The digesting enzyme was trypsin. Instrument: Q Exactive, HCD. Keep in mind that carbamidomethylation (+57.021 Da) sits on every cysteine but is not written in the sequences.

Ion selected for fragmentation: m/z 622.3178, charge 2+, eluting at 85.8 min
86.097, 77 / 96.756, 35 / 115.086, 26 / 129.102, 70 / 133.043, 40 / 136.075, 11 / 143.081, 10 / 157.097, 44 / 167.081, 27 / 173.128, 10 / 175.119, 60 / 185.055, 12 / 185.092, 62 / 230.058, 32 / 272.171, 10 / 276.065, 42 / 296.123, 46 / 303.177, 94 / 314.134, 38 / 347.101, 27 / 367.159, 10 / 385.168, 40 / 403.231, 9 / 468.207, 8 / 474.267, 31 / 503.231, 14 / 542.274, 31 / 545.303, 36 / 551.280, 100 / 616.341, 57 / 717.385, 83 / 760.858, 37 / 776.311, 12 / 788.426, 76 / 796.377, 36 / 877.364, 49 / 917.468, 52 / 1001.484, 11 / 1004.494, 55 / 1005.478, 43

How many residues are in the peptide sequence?
The peptide is 13 residues long.

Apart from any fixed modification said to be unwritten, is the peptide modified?
No, there is none to report.

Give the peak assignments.
551.280: y11++, 717.385: y7, 86.097: imm(L/I), 788.426: y8, 185.092: int PS, 175.119: y1, 616.341: y6, 1004.494: y10, 917.468: y9, 296.123: int PSE-H2O, 157.097: int PS-CO, 385.168: int APSE, 314.134: int PSE, 545.303: y5, 542.274: y11-H2O++, 474.267: y4, 167.081: int PS-H2O, 115.086: a2, 143.081: b2, 403.231: y3

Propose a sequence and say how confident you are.
1) AAPSEATAAAIDR: very high, 99%